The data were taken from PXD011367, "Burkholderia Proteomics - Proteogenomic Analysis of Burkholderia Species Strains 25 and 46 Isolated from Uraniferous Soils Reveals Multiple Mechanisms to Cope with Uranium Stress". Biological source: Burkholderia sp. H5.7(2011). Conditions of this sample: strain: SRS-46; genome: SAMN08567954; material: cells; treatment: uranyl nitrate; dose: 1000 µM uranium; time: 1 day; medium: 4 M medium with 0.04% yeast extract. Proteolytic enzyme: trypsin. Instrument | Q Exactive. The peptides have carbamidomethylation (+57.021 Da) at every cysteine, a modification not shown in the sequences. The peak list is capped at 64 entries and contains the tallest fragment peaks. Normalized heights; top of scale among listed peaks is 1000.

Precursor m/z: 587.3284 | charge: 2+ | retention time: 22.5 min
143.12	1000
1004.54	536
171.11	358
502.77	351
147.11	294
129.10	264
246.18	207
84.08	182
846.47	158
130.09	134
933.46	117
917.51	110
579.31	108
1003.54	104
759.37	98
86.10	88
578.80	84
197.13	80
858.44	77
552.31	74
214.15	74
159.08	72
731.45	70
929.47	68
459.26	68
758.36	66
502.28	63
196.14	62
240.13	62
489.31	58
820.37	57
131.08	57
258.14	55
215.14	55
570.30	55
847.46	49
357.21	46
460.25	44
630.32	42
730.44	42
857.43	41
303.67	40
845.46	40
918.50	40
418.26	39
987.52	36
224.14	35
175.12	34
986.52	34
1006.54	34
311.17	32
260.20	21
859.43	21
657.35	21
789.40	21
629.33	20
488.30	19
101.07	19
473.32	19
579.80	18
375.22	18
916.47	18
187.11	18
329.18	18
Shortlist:
  AVSADNKLEVK (confidence 0.99)
PTMs: none; Calculated mass: 1172.6401 Da; Precursor mass error: +1.8 ppm; Matched intensity: 55%; Bonds covered: 8 of 10; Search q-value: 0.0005; Observed mass: 1172.642 Da; Residues whose order the peaks leave open: A1-V2, N6-K7
Ion assignments: 147.11 [y1], 246.18 [y2], 375.22 [y3], 488.30 [y4], 730.44 [y6], 845.46 [y7], 1003.54 [y9], 502.28 [y9++], 171.11 [b2], 258.14 [b3], 329.18 [b4], 129.10 [y1-H2O], 130.09 [y1-NH3], 357.21 [y3-H2O], 986.52 [y9-NH3], 240.13 [b3-H2O], 311.17 [b4-H2O], 143.12 [a2], 578.80 [precursor-NH3++], 131.08 [SA-CO internal], 159.08 [SA internal], 187.11 [VS internal], 84.08 [imm. K-NH3], 86.10 [imm. L/I], 579.31 [precursor-NH3++ isotope], 987.52 [y9-NH3 isotope]